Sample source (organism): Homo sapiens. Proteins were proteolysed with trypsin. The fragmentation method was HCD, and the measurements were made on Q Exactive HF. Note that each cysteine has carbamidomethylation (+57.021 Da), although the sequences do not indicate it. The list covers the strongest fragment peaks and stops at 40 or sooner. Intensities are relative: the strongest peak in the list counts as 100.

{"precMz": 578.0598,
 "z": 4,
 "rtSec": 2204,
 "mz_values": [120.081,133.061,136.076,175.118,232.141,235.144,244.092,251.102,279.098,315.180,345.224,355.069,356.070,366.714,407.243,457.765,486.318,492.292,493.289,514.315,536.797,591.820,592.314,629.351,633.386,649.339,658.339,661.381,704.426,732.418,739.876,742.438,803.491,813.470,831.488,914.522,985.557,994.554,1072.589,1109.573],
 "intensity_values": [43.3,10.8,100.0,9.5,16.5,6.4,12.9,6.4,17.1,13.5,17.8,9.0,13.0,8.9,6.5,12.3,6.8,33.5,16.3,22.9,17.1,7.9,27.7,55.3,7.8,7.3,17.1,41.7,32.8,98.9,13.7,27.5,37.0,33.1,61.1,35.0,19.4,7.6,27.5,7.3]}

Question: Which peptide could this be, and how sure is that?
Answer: RPFLFAVYDQSATALHFLGR
ID confidence: 0.99

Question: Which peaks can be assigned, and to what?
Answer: 120.081 [immonium F], 136.076 [immonium Y], 175.118 [y1], 232.141 [y2], 244.092 [DQ internal], 251.102 [YD-CO internal], 279.098 [YD internal], 315.180 [y5++], 345.224 [y3], 366.714 [b6++], 407.243 [y7++], 457.765 [y8++], 486.318 [a4], 492.292 [y4], 493.289 [y9++], 514.315 [b4], 536.797 [y10++], 591.820 [y11-H2O++], 592.314 [y11-NH3++], 629.351 [y5], 633.386 [a5], 649.339 [y12-H2O++], 658.339 [y12++], 661.381 [b5], 704.426 [a6], 732.418 [b6], 739.876 [y13++], 742.438 [y6], 803.491 [a7], 813.470 [y7], 831.488 [b7], 914.522 [y8], 985.557 [y9], 994.554 [b8], 1072.589 [y10], 1109.573 [b9]

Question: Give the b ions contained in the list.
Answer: b4, b5, b6, b7, b8 and b9.